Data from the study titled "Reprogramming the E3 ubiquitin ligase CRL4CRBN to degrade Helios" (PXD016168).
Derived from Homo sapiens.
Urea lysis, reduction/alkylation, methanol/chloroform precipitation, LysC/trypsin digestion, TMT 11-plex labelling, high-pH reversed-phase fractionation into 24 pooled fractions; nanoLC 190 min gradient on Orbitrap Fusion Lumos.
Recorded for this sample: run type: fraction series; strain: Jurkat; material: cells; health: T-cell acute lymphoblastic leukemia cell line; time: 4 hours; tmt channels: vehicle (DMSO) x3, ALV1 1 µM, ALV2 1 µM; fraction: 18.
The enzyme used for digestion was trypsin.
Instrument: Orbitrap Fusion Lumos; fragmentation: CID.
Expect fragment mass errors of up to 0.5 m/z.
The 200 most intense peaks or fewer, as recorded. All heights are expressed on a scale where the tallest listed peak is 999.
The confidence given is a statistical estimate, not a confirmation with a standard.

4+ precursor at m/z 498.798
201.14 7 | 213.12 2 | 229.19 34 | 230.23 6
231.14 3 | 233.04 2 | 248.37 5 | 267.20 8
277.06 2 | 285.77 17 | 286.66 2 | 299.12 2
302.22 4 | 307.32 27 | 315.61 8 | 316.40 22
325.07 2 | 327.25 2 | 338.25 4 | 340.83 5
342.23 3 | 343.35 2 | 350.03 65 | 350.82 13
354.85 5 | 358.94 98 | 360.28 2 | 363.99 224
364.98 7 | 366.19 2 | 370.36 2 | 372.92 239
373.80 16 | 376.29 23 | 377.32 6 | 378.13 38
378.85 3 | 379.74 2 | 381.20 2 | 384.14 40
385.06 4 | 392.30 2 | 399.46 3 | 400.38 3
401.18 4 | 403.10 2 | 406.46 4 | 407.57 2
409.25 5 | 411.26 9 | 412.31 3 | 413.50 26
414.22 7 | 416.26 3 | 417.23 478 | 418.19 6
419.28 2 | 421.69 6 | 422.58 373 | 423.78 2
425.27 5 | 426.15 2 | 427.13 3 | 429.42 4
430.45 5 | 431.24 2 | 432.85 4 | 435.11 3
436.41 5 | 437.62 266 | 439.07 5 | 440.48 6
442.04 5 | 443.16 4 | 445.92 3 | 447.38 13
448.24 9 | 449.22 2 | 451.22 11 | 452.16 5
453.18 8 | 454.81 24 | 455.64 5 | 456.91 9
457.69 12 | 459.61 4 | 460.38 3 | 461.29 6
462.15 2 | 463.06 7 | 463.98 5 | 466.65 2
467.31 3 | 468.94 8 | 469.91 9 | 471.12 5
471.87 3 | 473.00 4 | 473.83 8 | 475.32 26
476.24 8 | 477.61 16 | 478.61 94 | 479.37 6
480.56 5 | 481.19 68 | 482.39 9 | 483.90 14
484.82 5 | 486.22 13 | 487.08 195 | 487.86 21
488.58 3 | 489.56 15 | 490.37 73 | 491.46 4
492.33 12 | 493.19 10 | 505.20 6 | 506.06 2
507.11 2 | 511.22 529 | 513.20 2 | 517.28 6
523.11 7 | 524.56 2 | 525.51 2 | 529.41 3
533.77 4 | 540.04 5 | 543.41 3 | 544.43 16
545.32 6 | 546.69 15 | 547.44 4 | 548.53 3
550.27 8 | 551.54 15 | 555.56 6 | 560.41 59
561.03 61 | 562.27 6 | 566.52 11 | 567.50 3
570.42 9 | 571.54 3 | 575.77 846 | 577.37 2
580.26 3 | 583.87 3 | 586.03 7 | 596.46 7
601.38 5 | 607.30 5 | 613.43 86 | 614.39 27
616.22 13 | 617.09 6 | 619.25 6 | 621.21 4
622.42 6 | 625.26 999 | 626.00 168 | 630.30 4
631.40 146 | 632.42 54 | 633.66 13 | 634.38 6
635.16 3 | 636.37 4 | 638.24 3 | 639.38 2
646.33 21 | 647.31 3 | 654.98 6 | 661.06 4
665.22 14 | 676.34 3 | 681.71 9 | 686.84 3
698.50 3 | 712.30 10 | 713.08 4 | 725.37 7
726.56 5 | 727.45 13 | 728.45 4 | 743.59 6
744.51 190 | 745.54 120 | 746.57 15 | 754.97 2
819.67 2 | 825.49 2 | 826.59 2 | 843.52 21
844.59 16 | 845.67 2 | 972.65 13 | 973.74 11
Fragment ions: 363.99 [y4^2]; 372.92 [b5^2]; 376.29 [y1]; 377.32 [y1 isotope]; 384.14 [y7^3]; 417.23 [y8^3]; 422.58 [b6^2]; 437.62 [y5^2]; 454.81 [y9^3]; 487.08 [b7^2]; 511.22 [y6^2]; 560.41 [b8^2]; 575.77 [y7^2]; 613.43 [b4-H2O]; 625.26 [y8^2]; 631.40 [b4]; 632.42 [b4 isotope]; 744.51 [b5]; 745.54 [b5 isotope]; 843.52 [b6]
Candidates, best first:
1) (tmt)-TVNSIVEFFRPPK(tmt) [99%]
Formula: C88[13C]8H152N20[15N]2O23
Share of listed intensity explained: 73%
Protein: Intermembrane lipid transfer protein VPS13A (VPS13A, Q96RL7)
Position in protein: 597-609
Species: Homo sapiens
Precursor neutral mass: 1991.163 Da
Order not fixed by the main ion series: T1-S4, R10-P12